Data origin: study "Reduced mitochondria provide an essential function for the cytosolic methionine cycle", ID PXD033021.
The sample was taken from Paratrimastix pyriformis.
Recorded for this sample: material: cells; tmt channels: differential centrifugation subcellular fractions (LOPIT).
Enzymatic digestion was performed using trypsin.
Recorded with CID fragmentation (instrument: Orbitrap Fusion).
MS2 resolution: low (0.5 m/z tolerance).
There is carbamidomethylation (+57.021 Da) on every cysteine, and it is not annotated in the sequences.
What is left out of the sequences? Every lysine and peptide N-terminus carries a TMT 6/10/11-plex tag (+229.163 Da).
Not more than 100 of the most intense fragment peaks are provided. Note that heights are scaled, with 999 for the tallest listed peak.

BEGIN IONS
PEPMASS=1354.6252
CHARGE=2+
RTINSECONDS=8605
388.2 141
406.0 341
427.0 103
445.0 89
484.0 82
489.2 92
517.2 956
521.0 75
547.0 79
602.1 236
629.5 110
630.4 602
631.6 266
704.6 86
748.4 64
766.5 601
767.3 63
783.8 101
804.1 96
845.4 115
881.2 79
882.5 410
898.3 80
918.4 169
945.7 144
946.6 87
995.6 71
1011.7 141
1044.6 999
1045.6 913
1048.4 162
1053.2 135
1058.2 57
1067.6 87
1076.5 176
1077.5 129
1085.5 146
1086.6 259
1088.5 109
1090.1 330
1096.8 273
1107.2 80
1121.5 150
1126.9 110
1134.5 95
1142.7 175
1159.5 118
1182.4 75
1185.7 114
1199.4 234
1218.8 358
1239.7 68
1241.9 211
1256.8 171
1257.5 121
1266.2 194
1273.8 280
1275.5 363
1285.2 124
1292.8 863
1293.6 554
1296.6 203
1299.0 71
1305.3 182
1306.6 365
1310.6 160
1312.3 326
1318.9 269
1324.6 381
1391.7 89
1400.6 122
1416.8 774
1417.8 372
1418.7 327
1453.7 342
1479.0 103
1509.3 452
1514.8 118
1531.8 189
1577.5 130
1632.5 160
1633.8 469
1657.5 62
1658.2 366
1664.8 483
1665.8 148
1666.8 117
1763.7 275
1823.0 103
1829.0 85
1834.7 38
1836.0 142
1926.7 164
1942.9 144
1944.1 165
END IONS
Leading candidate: GTEIPFAMTDCPDYDTLEFTR
How sure: 0.99
Modified residues: only the fixed ones
Chemical formula: C116[13C]4H179N26[15N]O40S2
Matched intensity: 43%
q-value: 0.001
Protein match: DNA helicase (PAPYR_5678, A0ABQ8ULA4)
Location: 1271-1291
Ions assigned: 388.2: b2; 489.2: a3; 517.2: b3; 630.4: b4; 748.4: y6-H2O; 766.5: y6; 881.2: y7; 882.5: y14++; 945.7: b7; 946.6: b7 M+1; 1044.6: y8; 1076.5: b8; 1077.5: b8 M+1; 1096.8: y18++; 1159.5: y9; 1239.7: y10-NH3; 1256.8: y10; 1292.8: b10; 1293.6: b10 M+1; 1416.8: y11; 1417.8: y11 M+1; 1531.8: y12 or b12-H2O; 1632.5: y13; 1664.8: b13; 1665.8: b13 M+1; 1763.7: y14; 1834.7: y15; 1942.9: b15; 1944.1: b15 M+1